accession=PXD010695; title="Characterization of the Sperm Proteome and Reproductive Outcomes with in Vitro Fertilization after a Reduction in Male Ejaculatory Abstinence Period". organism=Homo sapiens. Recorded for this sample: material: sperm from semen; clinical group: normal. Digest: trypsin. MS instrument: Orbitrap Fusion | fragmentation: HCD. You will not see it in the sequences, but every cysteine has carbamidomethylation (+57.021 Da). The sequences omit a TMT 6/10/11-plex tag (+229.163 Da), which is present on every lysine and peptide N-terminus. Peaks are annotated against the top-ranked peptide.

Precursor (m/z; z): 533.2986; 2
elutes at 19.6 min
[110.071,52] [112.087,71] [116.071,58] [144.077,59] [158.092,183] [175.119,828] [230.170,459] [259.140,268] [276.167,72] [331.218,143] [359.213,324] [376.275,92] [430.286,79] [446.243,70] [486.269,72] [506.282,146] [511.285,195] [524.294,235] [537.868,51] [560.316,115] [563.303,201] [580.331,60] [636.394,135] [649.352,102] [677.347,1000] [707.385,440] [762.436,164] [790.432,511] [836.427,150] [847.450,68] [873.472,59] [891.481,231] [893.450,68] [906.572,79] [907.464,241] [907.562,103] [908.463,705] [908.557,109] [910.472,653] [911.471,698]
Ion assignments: immonium R-NH3 112.087, y1-NH3 158.092, y1 175.119, tag ion 230.170, y2-NH3 259.140, y2 276.167, a1 331.218, b1 359.213, y4-NH3 486.269, b2 506.282, prec-H2O++ 524.294, y5 560.316, b3 563.303, a4 649.352, b4 677.347, y6 707.385, a5 762.436, b5 790.432, b6-H2O 873.472, b6 891.481
Assignment: EFGNLTR
Confidence: 99%
Chemical formula: C44[13C]4H77N12[15N]O14; Calculated mass: 1064.5817 Da; Mass error: +0.8 ppm; Intensity explained: 60%; Source protein: Cytochrome b-c1 complex subunit 8 (UQCRQ, O14949); Location: 4-10